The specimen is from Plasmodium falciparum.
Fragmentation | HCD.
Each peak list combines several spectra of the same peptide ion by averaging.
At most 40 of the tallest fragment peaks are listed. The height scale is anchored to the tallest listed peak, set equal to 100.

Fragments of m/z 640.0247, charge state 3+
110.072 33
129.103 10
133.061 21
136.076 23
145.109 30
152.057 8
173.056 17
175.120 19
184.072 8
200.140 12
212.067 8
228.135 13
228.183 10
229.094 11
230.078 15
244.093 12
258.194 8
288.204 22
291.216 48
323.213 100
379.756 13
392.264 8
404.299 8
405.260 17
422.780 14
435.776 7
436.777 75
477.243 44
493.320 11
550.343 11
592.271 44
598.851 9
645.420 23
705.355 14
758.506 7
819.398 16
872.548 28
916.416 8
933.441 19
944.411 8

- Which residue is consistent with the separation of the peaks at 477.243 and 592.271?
  Spacing 115.028 -> aspartate (D), residue mass 115.027.

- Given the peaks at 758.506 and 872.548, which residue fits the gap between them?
  Delta = 114.042; match: asparagine (N) (residue mass 114.043).

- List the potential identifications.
  [iTRAQ4plex]-K[iTRAQ4plex]IDLNINNIDTNSR
ID confidence: high
Other contenders: none found

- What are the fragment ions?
  tag ion at 145.109, y1 at 175.120, internal-LN-CO at 200.140, internal-LN at 228.135, internal-NN at 229.094, b3²⁺ at 323.213, b4²⁺ at 379.756, b5²⁺ at 436.777, y4 at 477.243, b6²⁺ at 493.320, b7²⁺ at 550.343, y5 at 592.271, b8-NH3²⁺ at 598.851, b3 at 645.420, y6 at 705.355, b4 at 758.506, y7 at 819.398, b5 at 872.548, y8-NH3 at 916.416, y8 at 933.441

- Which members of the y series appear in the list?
  y1, y4, y5, y6, y7 and y8.

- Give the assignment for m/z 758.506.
  m/z 758.506 = b4; the first 4 residues (KIDL), charge 1+.

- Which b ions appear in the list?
  b3, b4, b5, b6 and b7.